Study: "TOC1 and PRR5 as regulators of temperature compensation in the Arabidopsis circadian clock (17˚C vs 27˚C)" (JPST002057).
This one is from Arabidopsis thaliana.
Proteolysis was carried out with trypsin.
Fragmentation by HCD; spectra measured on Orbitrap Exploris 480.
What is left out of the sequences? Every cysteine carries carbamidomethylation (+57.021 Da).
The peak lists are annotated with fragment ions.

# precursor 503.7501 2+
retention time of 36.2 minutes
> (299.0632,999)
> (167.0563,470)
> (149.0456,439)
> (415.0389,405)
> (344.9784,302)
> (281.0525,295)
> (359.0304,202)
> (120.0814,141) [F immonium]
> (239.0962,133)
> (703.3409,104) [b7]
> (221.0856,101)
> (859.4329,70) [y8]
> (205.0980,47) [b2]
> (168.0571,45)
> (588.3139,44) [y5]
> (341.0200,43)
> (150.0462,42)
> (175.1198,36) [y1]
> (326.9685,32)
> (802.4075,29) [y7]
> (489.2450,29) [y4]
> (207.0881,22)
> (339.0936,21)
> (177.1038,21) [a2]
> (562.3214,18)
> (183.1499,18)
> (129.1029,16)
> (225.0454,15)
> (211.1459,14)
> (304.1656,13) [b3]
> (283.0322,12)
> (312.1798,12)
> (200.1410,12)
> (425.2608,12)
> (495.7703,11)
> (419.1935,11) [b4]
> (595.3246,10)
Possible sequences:
#1 FGVDVNAER | 0.90
Chemical formula: C43H67N13O15 | Backbone bonds with an ion: 7 of 8 | Stretches of unproven order: N6-A7